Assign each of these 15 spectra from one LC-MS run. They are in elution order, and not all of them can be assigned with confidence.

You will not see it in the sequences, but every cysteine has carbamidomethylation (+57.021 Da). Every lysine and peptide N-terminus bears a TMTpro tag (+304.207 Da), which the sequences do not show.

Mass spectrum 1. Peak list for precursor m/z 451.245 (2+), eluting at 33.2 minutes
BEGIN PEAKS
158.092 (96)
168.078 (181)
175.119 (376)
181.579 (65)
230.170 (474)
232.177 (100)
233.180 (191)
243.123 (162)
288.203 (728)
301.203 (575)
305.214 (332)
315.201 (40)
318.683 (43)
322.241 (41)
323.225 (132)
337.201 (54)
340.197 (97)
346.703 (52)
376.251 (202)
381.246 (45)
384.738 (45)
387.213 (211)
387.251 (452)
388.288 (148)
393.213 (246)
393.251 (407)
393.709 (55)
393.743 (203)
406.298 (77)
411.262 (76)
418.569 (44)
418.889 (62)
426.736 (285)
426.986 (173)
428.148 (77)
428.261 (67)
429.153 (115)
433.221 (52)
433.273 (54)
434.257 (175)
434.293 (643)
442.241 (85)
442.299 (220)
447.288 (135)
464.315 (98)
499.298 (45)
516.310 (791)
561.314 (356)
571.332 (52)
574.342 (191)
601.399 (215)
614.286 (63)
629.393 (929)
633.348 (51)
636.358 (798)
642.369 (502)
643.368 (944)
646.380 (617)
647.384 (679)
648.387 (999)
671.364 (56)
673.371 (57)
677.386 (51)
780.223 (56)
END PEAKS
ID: no reliable match

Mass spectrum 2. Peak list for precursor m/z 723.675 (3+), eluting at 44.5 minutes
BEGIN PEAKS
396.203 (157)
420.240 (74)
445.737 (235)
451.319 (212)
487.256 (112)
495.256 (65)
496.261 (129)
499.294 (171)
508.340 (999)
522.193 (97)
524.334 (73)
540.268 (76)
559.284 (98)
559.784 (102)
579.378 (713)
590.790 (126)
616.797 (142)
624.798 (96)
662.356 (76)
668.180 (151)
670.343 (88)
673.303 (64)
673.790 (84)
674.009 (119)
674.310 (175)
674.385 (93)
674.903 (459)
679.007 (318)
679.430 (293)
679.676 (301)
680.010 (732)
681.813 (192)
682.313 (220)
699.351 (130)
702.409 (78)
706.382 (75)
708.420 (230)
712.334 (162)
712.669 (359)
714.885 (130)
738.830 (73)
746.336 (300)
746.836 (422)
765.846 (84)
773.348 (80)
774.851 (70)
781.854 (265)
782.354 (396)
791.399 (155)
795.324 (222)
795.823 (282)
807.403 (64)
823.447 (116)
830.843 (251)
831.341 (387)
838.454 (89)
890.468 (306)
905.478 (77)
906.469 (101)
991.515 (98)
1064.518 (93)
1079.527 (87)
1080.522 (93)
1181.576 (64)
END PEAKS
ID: unassigned

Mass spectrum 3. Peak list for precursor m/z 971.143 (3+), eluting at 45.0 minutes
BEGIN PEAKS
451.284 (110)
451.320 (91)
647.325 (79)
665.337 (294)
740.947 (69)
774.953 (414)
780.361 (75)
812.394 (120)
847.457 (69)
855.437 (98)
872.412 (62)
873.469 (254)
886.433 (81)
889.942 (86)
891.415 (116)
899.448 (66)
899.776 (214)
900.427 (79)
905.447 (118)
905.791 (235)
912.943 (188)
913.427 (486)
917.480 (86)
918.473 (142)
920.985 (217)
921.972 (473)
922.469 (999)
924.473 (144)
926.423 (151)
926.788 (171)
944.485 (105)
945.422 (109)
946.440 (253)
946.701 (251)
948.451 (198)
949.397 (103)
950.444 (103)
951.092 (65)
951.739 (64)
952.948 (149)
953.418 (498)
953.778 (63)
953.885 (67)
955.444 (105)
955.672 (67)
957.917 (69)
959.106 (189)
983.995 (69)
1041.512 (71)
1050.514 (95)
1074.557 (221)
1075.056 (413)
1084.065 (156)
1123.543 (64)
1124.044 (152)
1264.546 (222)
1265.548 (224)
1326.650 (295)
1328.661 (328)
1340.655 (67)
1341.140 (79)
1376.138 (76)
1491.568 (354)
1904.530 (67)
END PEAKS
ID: no confident match

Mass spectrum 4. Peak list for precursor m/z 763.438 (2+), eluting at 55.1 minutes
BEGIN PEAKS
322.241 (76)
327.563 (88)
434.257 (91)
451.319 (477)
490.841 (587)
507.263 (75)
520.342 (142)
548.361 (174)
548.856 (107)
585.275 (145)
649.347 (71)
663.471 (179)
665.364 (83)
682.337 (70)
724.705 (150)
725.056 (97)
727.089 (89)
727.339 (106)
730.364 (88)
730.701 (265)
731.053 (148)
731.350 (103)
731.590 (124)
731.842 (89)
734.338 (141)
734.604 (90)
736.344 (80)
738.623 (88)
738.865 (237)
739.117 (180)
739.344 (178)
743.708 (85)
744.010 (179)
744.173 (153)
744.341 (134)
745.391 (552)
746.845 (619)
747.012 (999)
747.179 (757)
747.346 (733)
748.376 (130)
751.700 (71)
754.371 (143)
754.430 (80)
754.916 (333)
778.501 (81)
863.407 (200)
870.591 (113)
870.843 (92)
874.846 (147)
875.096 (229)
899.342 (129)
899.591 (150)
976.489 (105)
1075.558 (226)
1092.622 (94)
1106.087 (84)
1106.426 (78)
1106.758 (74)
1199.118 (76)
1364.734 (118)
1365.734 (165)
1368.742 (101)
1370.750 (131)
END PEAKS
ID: EAQDDLVK [0.75]; else other [0.25]
Fragment matches: y1 +K (451.319) | y3 +LV (663.471) | y4 +D (778.501) | y7 +AQD (1092.622) | b1 +E (434.257) | b4 +AQD (748.376) | b5 +D (863.407) | b6 +L (976.489) | b7 +V (1075.558) | b4-H2O (730.364) | b4-NH3 (731.350) | precursor-H2O^2+ (754.430)

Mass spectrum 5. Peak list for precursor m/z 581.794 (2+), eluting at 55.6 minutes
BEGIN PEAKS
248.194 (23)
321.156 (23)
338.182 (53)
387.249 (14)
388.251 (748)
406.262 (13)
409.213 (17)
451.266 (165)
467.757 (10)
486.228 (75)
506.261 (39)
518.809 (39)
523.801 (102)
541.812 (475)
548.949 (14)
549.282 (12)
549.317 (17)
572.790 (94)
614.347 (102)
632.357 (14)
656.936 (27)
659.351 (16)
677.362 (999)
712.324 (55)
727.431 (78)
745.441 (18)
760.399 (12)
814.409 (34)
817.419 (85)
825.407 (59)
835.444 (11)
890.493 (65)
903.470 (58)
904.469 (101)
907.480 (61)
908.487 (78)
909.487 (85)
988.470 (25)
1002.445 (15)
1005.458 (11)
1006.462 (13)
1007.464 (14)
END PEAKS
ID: none found

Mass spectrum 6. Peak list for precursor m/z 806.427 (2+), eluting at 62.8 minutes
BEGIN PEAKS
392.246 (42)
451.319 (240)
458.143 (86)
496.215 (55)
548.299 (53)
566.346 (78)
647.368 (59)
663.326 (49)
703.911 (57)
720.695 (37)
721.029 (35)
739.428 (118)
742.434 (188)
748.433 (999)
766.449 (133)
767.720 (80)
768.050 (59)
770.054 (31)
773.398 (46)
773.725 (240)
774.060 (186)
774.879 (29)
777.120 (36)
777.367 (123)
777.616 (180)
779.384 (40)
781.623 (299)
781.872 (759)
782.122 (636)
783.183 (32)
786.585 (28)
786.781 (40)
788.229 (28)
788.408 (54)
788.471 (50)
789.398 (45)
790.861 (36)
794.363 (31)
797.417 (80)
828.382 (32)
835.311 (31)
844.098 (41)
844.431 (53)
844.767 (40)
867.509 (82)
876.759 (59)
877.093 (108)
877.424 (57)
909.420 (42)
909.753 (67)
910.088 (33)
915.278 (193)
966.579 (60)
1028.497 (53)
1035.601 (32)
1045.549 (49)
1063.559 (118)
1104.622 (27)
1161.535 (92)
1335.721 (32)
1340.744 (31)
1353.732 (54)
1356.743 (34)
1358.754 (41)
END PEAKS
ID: SSS[Phospho]VTSIDK [0.75]; else SS[Phospho]SVTSIDK [0.20]
The doubt is over which residue is modified.
Protein match: Syntaxin-binding protein 5 (Stxbp5, Q8K400)
Fragment matches (best match): y1 +K (451.319) | y2 +D (566.346) | y5 +TSI (867.509) | y6 +V (966.579) | b1 +S (392.246) | b8 (1161.535) | y7-H3PO4 (1035.601) | b3-H3PO4 (548.299) | b4-H3PO4 (647.368) | b5-H2O (828.382) | b7-H2O (1028.497) | b8-H3PO4 (1063.559) | precursor-H2O^2+ (797.417)

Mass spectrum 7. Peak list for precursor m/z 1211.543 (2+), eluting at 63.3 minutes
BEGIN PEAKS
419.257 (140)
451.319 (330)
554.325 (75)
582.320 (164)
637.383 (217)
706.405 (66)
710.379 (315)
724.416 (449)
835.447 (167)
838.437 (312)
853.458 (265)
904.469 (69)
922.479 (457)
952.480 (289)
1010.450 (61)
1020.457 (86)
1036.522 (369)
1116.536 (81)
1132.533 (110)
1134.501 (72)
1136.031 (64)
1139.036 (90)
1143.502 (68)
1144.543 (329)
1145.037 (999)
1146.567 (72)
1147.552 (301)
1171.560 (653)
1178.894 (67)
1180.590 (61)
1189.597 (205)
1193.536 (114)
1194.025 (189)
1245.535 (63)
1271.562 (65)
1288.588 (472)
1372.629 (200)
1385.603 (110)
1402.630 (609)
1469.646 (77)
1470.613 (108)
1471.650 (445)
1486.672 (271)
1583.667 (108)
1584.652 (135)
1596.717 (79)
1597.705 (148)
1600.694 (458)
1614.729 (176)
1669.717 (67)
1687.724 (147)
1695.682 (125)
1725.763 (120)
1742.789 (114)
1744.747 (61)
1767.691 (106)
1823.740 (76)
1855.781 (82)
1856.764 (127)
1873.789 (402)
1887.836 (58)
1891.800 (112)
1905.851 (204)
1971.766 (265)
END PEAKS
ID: not identified

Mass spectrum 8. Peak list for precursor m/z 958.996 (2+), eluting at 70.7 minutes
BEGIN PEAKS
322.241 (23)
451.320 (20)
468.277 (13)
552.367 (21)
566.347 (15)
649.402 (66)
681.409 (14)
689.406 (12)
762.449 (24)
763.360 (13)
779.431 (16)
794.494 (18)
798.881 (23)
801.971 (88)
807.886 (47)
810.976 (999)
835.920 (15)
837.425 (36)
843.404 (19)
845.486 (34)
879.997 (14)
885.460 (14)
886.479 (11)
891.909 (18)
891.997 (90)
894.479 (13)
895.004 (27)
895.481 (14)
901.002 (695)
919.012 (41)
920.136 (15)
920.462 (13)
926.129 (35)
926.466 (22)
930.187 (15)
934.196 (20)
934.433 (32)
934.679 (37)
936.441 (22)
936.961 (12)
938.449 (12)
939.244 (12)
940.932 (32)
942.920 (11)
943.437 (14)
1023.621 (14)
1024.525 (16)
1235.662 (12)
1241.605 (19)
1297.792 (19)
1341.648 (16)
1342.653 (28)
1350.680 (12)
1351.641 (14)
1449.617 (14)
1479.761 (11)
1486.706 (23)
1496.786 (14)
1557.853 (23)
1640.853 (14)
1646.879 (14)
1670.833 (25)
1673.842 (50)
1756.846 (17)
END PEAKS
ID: unidentified

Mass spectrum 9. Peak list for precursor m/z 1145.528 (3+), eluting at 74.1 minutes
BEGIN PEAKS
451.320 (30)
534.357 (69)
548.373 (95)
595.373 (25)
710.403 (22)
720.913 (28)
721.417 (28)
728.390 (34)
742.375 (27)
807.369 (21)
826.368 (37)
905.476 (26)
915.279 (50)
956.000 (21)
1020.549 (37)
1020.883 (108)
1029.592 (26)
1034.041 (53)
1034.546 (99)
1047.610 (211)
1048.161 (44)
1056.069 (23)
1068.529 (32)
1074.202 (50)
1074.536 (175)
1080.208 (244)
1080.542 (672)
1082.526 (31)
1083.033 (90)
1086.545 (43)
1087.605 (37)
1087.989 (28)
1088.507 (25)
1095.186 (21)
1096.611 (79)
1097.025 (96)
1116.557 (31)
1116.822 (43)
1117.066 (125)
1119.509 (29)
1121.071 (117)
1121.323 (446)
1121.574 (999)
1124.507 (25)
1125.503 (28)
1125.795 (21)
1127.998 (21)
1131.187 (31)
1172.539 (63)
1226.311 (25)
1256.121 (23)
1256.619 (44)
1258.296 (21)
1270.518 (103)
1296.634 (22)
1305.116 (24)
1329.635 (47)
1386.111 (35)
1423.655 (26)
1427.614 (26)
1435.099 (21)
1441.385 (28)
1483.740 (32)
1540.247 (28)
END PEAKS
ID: no reliable match

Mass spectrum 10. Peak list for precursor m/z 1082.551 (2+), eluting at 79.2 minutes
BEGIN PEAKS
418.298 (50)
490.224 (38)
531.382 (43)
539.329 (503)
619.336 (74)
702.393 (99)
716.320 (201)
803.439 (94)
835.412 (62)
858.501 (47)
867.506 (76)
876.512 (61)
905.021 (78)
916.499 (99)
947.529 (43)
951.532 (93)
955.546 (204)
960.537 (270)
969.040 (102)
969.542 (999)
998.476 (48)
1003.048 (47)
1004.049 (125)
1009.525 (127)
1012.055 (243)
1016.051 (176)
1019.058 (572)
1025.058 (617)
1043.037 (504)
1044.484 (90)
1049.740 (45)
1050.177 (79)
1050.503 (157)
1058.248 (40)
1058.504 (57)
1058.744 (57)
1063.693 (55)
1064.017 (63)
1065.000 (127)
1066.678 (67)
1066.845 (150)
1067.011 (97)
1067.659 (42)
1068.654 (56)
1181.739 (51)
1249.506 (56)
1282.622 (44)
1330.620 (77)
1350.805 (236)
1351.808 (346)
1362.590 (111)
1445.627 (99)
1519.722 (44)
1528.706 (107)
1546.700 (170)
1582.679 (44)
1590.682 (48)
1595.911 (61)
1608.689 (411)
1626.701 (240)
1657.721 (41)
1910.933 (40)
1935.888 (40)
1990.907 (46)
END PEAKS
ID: LLGPPRELST[Phospho]PERGEE [0.60]; else LLGPPRELS[Phospho]TPERGEE [0.25]
The doubt is over which residue is modified.
Protein match: Testis-expressed protein 264 homolog (Tex264, E9Q137)
Fragment matches (best match): y4 (490.224) | y6 +PE (716.320) | b1 +L (418.298) | b2 +L (531.382) | b7 (1067.659) | b10-H3PO4 (1350.805) | b7 isotope (1068.654) | b10-H3PO4 isotope (1351.808)

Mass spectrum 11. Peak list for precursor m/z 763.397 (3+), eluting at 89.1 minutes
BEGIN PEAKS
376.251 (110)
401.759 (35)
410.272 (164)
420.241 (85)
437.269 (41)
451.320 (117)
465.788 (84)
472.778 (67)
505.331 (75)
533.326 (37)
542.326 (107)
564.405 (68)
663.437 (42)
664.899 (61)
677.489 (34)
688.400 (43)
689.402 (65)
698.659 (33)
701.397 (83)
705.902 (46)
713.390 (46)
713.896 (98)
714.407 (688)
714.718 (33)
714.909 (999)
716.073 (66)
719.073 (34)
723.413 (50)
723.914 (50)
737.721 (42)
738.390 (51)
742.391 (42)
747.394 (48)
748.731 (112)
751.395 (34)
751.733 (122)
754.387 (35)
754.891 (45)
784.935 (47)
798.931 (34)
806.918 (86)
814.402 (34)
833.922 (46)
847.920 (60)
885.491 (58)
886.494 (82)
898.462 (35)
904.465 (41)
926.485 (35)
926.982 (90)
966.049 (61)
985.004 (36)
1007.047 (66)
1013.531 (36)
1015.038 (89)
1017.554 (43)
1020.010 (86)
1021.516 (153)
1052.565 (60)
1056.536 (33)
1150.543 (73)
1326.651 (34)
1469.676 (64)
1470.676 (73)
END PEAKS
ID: none found

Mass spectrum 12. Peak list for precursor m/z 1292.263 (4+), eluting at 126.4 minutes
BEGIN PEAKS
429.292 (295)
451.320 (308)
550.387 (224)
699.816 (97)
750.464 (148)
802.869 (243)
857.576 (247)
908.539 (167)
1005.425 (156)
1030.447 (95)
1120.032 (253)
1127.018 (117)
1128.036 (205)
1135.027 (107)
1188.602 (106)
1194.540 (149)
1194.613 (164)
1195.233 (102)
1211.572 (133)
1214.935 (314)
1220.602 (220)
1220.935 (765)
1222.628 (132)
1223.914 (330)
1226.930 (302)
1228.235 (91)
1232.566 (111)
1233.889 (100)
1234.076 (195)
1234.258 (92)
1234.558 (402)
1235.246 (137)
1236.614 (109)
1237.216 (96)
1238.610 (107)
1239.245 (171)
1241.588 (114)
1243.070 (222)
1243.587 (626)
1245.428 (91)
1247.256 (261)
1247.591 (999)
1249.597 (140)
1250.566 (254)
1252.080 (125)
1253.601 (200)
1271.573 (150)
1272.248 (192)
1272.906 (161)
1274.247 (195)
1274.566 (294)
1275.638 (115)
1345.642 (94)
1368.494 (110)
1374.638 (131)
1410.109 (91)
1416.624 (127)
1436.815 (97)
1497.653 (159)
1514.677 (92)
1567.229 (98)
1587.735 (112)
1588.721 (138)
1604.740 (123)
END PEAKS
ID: no confident match

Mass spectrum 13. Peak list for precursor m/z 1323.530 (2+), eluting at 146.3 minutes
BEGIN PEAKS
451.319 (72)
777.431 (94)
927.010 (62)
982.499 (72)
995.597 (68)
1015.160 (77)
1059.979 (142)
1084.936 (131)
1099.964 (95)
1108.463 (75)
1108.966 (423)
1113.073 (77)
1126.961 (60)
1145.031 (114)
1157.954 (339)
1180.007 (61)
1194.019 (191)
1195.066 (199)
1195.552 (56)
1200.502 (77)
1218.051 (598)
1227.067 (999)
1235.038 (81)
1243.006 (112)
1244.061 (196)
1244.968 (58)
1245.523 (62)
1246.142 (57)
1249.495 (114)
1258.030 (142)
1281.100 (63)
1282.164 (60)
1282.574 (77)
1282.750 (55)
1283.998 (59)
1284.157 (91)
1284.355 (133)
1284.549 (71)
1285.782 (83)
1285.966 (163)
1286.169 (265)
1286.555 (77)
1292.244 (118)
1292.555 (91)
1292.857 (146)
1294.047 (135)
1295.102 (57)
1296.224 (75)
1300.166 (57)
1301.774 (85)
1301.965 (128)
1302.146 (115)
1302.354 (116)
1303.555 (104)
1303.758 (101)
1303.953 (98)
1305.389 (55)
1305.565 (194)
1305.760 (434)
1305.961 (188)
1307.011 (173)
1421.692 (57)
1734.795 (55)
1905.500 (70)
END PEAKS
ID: unidentified

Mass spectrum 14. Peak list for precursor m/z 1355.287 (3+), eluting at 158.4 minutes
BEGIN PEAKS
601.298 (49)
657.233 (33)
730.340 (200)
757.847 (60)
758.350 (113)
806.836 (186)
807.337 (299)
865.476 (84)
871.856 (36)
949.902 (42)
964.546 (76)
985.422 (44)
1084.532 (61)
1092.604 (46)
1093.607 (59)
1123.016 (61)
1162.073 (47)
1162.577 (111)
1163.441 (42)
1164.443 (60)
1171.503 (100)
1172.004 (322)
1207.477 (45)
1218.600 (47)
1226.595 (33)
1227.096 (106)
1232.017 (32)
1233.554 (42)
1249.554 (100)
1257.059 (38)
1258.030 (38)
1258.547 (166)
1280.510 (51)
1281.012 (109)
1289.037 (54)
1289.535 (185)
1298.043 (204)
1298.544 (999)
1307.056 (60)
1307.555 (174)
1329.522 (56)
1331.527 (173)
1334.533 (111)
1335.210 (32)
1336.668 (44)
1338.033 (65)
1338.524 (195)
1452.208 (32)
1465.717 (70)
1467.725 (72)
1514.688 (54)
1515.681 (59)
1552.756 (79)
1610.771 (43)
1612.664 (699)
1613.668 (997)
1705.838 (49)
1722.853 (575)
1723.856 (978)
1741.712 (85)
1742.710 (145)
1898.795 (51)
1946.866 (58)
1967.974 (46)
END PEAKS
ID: QVM[Oxidation]SVVQDEESGLPFEAGVEPPSPAS[Phospho]PDS[Phospho]VTELR [0.65]; else QVM[Oxidation]SVVQDEESGLPFEAGVEPPSPAS[Phospho]PDSVT[Phospho]ELR [0.15]; else QVM[Oxidation]SVVQDEESGLPFEAGVEPPSPASPDS[Phospho]VT[Phospho]ELR [0.05]
The doubt is over which residue is modified.
Protein match: Protein Niban 2 (Niban2, Q8R1F1)
Fragment matches (best match): y9 (1163.441) | y11 +PA (1331.527) | y14 +PPS (1612.664) | y14^2+ (806.836) | y15 +E (1741.712) | y21^2+ (1171.503) | b5 (865.476) | b6 +V (964.546) | b7 +Q (1092.604) | b9 +DE (1336.668) | b10 +E (1465.717) | b11 +S (1552.756) | b13 +GL (1722.853) | y11-H3PO4 (1233.554) | y14-H3PO4 (1514.688) | y14-H3PO4^2+ (757.847) | b13-NH3 (1705.838) | PFEAGV internal (601.298) | y14^2+ isotope (807.337) | b7 isotope (1093.607) | y14-H3PO4 isotope (1515.681) | y14 isotope (1613.668) | b13 isotope (1723.856) | y15 isotope (1742.710)

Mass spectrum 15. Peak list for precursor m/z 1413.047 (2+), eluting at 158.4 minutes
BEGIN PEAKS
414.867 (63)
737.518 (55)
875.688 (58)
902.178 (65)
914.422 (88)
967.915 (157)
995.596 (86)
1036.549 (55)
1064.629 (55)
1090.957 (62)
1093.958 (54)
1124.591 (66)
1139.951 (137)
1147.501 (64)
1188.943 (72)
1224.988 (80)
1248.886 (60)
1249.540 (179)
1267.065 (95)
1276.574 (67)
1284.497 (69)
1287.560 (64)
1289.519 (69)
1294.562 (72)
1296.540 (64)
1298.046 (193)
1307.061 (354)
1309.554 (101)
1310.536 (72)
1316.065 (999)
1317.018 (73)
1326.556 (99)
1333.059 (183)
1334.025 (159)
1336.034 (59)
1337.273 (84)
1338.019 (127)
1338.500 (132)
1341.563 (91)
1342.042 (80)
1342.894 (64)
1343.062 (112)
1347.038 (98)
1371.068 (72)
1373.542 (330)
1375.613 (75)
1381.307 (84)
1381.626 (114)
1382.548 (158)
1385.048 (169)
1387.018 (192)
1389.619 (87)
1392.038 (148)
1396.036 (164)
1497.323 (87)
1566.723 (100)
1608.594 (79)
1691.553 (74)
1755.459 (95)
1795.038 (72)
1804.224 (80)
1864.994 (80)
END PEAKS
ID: none found

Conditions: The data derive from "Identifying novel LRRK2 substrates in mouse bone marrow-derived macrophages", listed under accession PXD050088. The origin of the sample is Mus musculus. The sample: material: bone marrow-derived macrophages. The enzyme used for digestion was trypsin. Data were collected with CID fragmentation on Orbitrap Eclipse.